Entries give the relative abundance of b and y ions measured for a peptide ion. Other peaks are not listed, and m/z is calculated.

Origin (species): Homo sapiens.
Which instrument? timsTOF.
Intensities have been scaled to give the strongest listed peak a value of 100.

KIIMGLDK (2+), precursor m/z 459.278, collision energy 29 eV
262.140=52 "y2"
375.224=32 "y3"
432.245=95 "y4"
486.311=60 "b4"
543.332=57 "b5"
563.286=100 "y5"
656.416=31 "b6"
676.370=56 "y6"
771.443=28 "b7"
789.454=43 "y7"

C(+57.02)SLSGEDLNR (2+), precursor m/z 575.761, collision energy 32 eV
248.070=19 "b2"
402.246=30 "y3"
505.208=100 "b5"
517.273=55 "y4"
634.250=40 "b6"
646.315=38 "y5"
703.337=25 "y6"
790.369=67 "y7"
903.453=60 "y8"
990.485=67 "y9"

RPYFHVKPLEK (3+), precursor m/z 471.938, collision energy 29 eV
276.155=30 "y2"
351.180=42 "b5++"
389.239=47 "y3"
417.224=46 "b3"
464.761=40 "b7++"
486.292=53 "y4"
513.288=58 "b8++"
564.293=100 "b4"
569.830=5 "b9++"
614.387=48 "y5"
629.353=11 "y10++"
701.352=73 "b5"
713.456=58 "y6"
800.420=6 "b6"
850.515=29 "y7"
928.515=27 "b7"

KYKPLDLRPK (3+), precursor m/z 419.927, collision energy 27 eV
244.166=15 "y2"
257.179=12 "y4++"
292.166=38 "b2"
373.216=5 "b6++"
400.267=20 "y3"
419.761=32 "y7++"
420.261=21 "b3"
483.808=29 "y8++"
513.351=100 "y4"
556.335=11 "b9++"
565.340=17 "y9++"
628.378=81 "y5"
630.397=10 "b5"
741.462=33 "y6"
745.424=11 "b6"
838.515=87 "y7"
858.508=10 "b7"

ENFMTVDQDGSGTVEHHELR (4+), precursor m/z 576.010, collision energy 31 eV
244.093=34 "b2"
288.203=47 "y2"
346.185=85 "y5++"
391.161=24 "b3"
417.246=27 "y3"
460.241=44 "y7++"
522.202=46 "b4"
539.275=61 "y9++"
554.305=32 "y4"
582.791=35 "y10++"
611.302=100 "y11++"
623.249=5 "b5"
668.816=38 "y12++"
691.363=54 "y5"
732.845=34 "y13++"
790.358=34 "y14++"
820.406=32 "y6"
839.893=45 "y15++"
874.365=20 "b16++"
890.416=33 "y16++"
919.474=24 "y7"
1020.522=38 "y8"

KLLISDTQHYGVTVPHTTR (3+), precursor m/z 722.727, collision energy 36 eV
355.270=85 "b3"
518.793=36 "b9++"
600.325=47 "b10++"
611.326=89 "y5"
628.835=38 "b11++"
678.370=34 "b12++"
710.394=100 "y6"
806.397=60 "y14++"
811.442=68 "y7"
849.913=56 "y15++"
899.520=31 "b8"
906.455=37 "y16++"
962.997=34 "y17++"
967.532=30 "y9"
1019.539=14 "y18++"
1036.579=39 "b9"
1130.595=48 "y10"

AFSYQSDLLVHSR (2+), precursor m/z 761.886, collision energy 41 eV
498.278=88 "y4"
611.362=100 "y5"
724.446=22 "y6"
839.473=100 "y7"
926.505=84 "y8"

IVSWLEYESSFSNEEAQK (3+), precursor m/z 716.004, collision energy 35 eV
275.171=35 "y2"
346.208=52 "y3"
403.188=54 "y7++"
475.251=62 "y4"
476.722=100 "y8++"
486.271=62 "b4"
563.754=49 "y10++"
599.355=19 "b5"
604.294=50 "y5"
718.337=69 "y6"
728.398=77 "b6"
805.369=56 "y7"
891.461=38 "b7"
952.437=80 "y8"
1039.469=50 "y9"
1107.536=29 "b9"
1126.501=48 "y10"
1255.544=21 "y11"